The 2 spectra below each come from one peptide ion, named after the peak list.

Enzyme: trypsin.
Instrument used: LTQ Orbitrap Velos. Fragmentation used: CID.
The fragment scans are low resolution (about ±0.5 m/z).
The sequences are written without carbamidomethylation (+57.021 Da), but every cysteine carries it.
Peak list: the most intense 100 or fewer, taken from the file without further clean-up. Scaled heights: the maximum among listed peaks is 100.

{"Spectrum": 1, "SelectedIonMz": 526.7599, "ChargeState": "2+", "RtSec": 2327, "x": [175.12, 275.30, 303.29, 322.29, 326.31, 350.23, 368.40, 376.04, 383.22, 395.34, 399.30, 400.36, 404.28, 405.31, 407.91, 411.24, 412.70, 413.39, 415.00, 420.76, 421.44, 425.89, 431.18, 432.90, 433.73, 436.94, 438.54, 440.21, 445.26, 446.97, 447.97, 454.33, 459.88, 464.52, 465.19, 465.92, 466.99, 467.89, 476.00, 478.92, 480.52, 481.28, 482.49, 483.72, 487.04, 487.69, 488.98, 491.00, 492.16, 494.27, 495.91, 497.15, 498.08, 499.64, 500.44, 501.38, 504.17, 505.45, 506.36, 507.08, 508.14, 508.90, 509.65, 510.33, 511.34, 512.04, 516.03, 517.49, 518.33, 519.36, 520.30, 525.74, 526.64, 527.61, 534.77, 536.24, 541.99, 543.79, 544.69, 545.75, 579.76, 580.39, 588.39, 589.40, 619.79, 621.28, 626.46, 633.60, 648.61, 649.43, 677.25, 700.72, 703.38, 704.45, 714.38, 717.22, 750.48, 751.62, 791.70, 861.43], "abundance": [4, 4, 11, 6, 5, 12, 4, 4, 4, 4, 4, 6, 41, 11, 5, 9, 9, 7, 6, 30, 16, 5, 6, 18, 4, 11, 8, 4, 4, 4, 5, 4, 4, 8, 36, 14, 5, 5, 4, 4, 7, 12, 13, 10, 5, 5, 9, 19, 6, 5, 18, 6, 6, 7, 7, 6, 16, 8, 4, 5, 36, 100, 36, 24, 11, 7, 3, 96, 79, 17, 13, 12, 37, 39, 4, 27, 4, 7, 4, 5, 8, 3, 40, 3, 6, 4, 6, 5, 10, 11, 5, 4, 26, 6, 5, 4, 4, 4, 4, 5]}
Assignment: (pyro)-QTHDALTQR (prob. 99%)
Modified residues: cyclisation to pyroglutamate on the N-terminus
Formula: C43H69N15O16
Monoisotopic mass: 1051.5047 Da
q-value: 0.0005
Matched peaks:
175.12: y1+
303.29: y2+
404.28: y3+
517.49: y4+
588.39: y5+
703.38: y6+
420.76: y7++
350.23: b3+
465.19: b4+
536.24: b5+
649.43: b6+
750.48: b7+
861.43: b8-NH3+
405.31: y3+ M+1
589.40: y5+ M+1
704.45: y6+ M+1

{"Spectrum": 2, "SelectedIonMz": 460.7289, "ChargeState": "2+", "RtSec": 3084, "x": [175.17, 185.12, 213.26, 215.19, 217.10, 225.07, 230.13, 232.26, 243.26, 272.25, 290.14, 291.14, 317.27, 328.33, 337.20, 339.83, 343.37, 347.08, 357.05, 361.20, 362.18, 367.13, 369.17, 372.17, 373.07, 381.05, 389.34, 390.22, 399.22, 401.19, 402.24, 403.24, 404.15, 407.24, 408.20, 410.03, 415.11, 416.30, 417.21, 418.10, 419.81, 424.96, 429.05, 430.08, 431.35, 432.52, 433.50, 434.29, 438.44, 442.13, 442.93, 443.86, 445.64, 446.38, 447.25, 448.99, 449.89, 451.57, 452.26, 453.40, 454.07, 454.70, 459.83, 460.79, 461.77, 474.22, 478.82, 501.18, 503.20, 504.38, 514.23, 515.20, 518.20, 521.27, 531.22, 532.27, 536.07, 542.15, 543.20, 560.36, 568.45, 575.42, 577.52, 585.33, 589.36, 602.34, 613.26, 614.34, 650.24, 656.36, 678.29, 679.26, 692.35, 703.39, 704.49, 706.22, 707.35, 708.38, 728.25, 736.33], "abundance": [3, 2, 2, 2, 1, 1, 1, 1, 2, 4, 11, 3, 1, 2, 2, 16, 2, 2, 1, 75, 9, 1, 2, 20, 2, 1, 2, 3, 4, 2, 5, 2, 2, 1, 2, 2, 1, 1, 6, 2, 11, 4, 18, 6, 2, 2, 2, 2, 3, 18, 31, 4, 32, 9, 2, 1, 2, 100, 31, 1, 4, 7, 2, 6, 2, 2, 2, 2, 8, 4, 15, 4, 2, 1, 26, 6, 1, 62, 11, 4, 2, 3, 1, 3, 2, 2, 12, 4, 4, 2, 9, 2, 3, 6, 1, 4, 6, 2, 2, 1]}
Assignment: EIM(ox)GLADR (prob. 90%)
Modified residues: oxidation on M3
Formula: C37H65N11O14S
Monoisotopic mass: 919.4433 Da
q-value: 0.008
Matched peaks:
175.17: y1+
290.14: y2+
361.20: y3+
474.22: y4+
531.22: y5+
678.29: y6+
339.83: y6++
243.26: b2+
390.22: b3+
560.36: b5+
514.23: y5-NH3+
372.17: b3-H2O+
429.05: b4-H2O+
542.15: b5-H2O+
613.26: b6-H2O+
215.19: a2+
451.57: prec-H2O++
373.07: b3-H2O+ M+1
430.08: b4-H2O+ M+1
515.20: y5-NH3+ M+1
543.20: b5-H2O+ M+1
614.34: b6-H2O+ M+1
679.26: y6+ M+1